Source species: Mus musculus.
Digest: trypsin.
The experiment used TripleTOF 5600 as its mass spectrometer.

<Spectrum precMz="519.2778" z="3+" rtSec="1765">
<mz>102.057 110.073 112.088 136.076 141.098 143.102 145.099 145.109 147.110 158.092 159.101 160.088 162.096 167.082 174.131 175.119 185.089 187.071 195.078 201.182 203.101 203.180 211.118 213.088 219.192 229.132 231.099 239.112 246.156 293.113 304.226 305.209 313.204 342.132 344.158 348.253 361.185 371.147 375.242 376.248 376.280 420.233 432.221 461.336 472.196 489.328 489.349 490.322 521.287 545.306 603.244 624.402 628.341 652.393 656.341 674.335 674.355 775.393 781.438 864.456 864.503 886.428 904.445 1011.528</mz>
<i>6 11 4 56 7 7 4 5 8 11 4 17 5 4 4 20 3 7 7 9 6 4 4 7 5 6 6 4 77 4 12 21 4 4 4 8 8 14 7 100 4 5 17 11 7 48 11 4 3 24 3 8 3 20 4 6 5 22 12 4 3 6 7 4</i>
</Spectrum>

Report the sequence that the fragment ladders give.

The precursor at m/z 519.2778, charge 3+, has a neutral mass of 1554.812 Da.

y ions in order from the C-terminus, measured from water plus a proton (19.018):
y1 175.119: +156.101 = R
y2 246.156: +71.037 = A
y3 361.185: +115.029 = D
y4 432.221: +71.036 = A
y5 545.306: +113.085 = L/I
y6 674.355: +129.049 = E
y7 775.393: +101.038 = T
y8 904.445: +129.052 = E
Mass difference, last y ion to MH+: 651.37 = a gap, left open

b series, read from the N-terminus, starting from a proton (1.007):
b1 376.248: +375.241 = A with the terminal +304.21
b2 489.328: +113.080 = L/I
b3 652.393: +163.065 = Y
b4 781.438: +129.045 = E
b6 1011.528: +230.090 = a gap, perhaps E + T, or M + V

So the match is (+304.21)-ALYETELADAR, and its mass works out to 1554.820 Da. The mass differences alone cannot distinguish L from I.

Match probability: 0.99
Annotation: y1+ (175.119), y2+ (246.156), y3+ (361.185), y4+ (432.221), y5+ (545.306), y6+ (674.355), y7+ (775.393), y8+ (904.445), b1+ (376.248), b2+ (489.328), b3+ (652.393), b4+ (781.438), b6+ (1011.528), y1-NH3+ (158.092), y2-NH3+ (229.132), y3-NH3+ (344.158), y6-H2O+ (656.341), y8-H2O+ (886.428), a1+ (348.253), a2+ (461.336), a3+ (624.402), AD internal (187.071), ET-CO internal (203.101), ET-H2O internal (213.088), ET internal (231.099), YE internal (293.113), imm. R-NH3 (112.088), imm. Y (136.076)